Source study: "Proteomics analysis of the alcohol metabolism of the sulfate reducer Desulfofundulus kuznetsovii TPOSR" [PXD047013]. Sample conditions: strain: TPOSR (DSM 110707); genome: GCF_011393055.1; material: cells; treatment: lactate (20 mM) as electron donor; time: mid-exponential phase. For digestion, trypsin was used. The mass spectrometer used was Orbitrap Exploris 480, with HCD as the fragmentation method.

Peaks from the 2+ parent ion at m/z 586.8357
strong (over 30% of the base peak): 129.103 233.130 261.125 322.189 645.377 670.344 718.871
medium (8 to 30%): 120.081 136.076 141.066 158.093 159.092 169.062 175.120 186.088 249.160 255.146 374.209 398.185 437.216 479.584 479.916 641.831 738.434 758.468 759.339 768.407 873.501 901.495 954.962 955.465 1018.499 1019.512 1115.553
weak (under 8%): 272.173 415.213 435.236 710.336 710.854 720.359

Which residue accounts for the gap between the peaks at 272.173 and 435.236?
The match is tyrosine (Y): gap 163.063, residue mass 163.063.

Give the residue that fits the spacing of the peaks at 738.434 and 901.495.
Here the gap is 163.061, a match for tyrosine (Y) with its residue mass of 163.063.

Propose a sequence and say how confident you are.
[Gln->pyro-Glu]-QFRLPIYPR (confidence 99%)

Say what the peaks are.
120.081 = F immonium, 136.076 = Y immonium, 158.093 = y1-NH3, 175.120 = y1, 255.146 = y2-NH3, 272.173 = y2, 374.209 = internal PIY, 398.185 = b3-NH3, 415.213 = b3, 435.236 = y3, 645.377 = y5, 738.434 = b6, 758.468 = y6, 873.501 = a7, 901.495 = b7

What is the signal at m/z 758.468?
The signal at m/z 758.468 is annotated y6: the last 6 residues (LPIYPR), charge 1+.

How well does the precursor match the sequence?
The error is +5.7 ppm, given a calculated m/z of 586.8324.

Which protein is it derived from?
Glycolate oxidase (SAMN02745219_02946, A0A1M6KQQ4, Desulfofundulus thermosubterraneus), residues 63 to 71.